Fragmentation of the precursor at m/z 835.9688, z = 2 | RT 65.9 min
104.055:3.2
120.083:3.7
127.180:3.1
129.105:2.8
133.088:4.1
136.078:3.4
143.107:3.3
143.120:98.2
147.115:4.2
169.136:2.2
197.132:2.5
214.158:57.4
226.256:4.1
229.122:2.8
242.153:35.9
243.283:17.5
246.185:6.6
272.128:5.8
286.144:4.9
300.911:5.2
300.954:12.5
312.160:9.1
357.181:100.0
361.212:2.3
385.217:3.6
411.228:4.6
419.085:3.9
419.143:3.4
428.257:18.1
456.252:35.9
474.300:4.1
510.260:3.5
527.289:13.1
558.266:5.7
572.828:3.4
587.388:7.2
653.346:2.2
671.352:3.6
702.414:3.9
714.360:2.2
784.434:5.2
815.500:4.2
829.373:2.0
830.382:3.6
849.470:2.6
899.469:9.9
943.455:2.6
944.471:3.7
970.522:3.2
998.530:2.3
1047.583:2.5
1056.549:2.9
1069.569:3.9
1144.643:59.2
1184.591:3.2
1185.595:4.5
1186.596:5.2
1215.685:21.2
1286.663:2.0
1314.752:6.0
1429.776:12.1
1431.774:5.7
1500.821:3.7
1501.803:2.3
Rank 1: (+57.02)-LADVAPTMLDLLDVK (good)
PTMs: carbamidomethylation on the N-terminus | Elemental formula: C74H127N17O24S | Mass error: +16.1 ppm | Intensity explained: 76% | Measured neutral mass: 1669.923 Da | Order not shown by the fragments: T7-M8
Peak labels: 104.055: imm. M, 129.105: y1-H2O+, 143.120: a1+, 147.115: y1+, 214.158: a2+, 229.122: internal-LD, 242.153: b2+, 246.185: y2+, 286.144: internal-ADV, 357.181: b3+, 361.212: y3+, 428.257: a4+, 456.252: b4+, 474.300: y4+, 527.289: b5+, 558.266: internal-PTMLD, 572.828: y10++, 587.388: y5+, 671.352: internal-PTMLDL, 702.414: y6+, 815.500: y7+, 1047.583: y9+, 1144.643: y10+, 1215.685: y11+, 1314.752: y12+, 1429.776: y13+, 1500.821: y14+

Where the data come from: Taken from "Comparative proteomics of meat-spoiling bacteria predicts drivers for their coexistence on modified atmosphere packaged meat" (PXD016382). The protease used was trypsin. Peptides were fragmented with HCD and the spectra were recorded on Q Exactive HF-X.